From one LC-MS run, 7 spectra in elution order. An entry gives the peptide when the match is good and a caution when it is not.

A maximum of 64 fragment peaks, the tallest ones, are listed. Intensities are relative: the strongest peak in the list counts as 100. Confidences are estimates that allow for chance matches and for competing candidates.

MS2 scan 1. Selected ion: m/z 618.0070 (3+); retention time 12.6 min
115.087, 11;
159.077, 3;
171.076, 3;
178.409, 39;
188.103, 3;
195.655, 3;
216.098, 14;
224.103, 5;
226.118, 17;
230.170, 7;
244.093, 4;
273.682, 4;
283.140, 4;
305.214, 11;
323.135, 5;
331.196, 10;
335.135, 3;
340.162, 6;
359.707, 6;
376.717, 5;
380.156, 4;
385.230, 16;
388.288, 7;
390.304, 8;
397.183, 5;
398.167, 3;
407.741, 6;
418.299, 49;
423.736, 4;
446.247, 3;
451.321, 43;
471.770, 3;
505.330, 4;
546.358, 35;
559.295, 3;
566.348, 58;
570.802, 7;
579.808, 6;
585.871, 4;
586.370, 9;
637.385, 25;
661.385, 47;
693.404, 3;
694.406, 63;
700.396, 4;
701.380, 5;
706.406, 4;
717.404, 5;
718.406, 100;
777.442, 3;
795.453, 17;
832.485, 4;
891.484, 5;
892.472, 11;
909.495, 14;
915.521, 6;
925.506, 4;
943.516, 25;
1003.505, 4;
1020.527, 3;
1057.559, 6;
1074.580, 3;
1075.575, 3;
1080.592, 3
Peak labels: no assignments
Candidate peptides: unknown

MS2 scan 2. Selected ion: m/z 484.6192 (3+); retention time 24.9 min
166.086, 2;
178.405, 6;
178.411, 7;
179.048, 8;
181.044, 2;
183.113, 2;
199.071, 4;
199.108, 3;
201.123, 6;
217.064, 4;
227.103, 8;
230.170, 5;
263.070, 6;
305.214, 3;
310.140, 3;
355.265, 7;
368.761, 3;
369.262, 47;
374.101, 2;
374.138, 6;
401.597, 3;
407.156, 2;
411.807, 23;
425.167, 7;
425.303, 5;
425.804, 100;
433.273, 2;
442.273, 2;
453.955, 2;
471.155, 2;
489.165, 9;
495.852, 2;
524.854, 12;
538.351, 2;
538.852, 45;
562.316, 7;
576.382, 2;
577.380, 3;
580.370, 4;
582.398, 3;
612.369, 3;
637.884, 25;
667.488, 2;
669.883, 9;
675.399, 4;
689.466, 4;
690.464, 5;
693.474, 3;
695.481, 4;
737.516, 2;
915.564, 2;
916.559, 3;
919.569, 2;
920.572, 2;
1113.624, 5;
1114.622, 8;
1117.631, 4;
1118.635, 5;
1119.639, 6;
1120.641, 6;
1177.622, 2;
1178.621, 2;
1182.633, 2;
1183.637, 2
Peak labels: no assignments
Candidate peptides: none found

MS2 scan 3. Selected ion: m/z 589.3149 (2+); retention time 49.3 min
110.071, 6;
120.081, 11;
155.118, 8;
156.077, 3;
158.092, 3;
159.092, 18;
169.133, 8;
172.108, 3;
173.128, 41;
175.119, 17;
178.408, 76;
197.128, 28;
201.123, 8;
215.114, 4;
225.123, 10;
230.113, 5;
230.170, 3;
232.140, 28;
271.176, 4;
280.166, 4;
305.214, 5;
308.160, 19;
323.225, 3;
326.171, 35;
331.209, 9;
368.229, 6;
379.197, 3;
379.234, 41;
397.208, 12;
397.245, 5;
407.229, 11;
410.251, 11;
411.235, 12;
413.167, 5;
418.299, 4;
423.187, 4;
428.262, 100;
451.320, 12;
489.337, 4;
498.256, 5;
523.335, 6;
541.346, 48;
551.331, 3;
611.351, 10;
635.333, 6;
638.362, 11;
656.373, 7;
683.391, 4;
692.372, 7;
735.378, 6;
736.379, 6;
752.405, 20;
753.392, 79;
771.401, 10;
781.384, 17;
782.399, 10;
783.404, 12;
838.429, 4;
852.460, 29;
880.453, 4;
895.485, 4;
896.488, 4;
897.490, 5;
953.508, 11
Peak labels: no assignments
Candidate peptides: no confident match

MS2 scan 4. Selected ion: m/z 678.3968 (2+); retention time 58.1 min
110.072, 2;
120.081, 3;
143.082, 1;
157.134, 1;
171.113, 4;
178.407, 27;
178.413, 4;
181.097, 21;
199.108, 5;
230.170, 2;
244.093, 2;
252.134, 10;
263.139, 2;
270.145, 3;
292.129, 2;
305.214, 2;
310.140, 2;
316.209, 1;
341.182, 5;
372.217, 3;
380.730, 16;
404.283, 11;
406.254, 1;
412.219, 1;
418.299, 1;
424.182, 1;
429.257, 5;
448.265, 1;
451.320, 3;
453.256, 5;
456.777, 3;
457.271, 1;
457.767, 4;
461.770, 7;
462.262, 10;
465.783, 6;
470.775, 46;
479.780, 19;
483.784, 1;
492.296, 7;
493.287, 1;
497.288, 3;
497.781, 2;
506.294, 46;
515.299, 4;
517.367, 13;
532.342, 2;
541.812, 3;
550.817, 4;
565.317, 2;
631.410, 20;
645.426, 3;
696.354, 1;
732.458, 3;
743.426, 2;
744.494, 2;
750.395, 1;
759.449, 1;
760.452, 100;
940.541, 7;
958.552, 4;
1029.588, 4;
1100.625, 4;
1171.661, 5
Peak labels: no assignments
Candidate peptides: not identified

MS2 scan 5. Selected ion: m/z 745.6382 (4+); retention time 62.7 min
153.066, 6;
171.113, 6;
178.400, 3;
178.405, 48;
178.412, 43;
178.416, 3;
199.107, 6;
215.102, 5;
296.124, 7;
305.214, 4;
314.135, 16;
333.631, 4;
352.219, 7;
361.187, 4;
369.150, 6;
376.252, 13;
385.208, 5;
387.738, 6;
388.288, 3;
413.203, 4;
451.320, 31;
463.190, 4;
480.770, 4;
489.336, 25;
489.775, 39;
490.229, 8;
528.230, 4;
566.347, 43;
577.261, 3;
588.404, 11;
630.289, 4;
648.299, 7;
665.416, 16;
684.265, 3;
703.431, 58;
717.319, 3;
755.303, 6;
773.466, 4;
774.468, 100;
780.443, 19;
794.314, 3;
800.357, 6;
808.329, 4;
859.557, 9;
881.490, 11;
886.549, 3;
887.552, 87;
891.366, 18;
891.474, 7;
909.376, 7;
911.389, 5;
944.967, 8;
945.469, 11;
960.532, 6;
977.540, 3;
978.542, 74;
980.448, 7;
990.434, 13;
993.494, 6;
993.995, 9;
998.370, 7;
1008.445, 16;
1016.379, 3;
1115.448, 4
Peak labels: no assignments
Candidate peptides: no peptide assigned

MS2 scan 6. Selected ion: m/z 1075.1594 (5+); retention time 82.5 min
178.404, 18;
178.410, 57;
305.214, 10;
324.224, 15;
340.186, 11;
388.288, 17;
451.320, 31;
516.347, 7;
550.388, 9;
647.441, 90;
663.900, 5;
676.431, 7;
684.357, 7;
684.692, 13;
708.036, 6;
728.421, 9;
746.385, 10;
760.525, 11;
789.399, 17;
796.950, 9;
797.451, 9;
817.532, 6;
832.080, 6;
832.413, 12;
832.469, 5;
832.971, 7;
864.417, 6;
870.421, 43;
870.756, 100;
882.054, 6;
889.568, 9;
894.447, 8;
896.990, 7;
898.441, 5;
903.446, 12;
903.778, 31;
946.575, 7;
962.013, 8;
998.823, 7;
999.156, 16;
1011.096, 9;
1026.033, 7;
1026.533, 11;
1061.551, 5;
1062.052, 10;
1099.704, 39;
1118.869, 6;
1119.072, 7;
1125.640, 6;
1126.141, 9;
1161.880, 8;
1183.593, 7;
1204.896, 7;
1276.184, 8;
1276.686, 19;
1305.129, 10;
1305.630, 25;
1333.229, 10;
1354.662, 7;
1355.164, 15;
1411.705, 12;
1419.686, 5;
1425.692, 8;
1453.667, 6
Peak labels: no assignments
Candidate peptides: unassigned

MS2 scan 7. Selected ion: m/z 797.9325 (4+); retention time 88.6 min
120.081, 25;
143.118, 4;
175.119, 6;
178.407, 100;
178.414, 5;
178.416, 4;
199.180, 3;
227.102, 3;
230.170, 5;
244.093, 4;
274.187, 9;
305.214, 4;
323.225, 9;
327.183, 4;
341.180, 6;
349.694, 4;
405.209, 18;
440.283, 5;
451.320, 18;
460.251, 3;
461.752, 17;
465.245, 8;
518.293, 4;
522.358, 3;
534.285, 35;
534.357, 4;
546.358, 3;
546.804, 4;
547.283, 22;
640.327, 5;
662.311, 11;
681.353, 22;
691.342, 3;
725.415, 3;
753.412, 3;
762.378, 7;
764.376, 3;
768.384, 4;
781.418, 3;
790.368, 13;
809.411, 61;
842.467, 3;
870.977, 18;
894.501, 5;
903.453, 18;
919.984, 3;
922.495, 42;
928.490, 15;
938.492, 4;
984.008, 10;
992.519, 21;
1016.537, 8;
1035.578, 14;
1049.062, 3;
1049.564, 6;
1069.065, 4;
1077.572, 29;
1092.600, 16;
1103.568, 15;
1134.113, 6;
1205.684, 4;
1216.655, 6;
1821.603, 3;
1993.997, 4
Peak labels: no assignments
Candidate peptides: no confident match

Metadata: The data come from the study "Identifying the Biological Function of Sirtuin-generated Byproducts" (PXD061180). Source species: Homo sapiens. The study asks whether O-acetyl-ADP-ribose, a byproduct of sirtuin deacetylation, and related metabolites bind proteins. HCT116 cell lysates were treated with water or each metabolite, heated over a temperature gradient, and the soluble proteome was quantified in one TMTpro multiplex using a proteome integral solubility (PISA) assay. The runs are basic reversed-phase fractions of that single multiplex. The sample: strain: HCT116; material: cell lysate; extract: soluble fraction after 48-58 °C heat gradient; multiplexed treatments: water control, O-acetyl-ADP-ribose, ADP-ribose, nicotinamide, NAD, AMP (1 mM each). The peptides result from digestion with trypsin. Spectra were acquired by HCD fragmentation; the instrument was Orbitrap Fusion Lumos.